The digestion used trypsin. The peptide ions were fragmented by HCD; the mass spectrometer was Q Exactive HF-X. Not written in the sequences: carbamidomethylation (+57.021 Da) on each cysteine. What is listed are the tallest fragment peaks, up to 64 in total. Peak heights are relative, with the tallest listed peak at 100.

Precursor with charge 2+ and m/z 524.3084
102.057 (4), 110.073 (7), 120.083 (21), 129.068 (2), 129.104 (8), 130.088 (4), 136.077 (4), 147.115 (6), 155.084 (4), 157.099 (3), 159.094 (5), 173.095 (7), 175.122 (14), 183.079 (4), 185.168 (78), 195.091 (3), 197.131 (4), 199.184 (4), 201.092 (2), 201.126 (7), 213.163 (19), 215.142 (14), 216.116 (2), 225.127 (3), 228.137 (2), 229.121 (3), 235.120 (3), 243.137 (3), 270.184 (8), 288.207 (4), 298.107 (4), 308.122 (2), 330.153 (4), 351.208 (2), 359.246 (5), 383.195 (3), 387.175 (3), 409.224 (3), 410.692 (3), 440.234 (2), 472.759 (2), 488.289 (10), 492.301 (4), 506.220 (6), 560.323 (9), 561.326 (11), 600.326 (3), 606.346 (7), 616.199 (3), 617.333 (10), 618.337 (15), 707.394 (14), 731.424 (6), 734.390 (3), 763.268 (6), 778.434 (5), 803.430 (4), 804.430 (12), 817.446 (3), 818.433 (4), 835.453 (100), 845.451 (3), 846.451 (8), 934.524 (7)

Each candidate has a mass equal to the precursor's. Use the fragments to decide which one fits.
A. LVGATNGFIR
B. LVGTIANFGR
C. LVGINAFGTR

A, sequence LVGATNGFIR. A count of matched b and y ions gives 10 for A, 6 for B and 6 for C.

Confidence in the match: 99%
Interpreted peaks:
175.12 y1 +R
288.21 y2 +I
492.30 y4 +GF
606.35 y5 +N
707.39 y6 +T
778.43 y7 +A
835.45 y8 +G
934.52 y9 +V
213.16 b2 +LV
270.18 b3 +G
817.45 y8-H2O
818.43 y8-NH3
409.22 y8-H2O++
185.17 a2
129.07 internal GA
129.10 internal VG-CO
155.08 internal AT-H2O
157.10 internal VG
173.10 internal AT
228.14 internal VGA
120.08 imm F
Probable co-eluting peptide: EADLEEALR/2 at m/z 523.27, with b2 201.09, y3 359.25, y4 488.29, y5 617.33, y7 845.45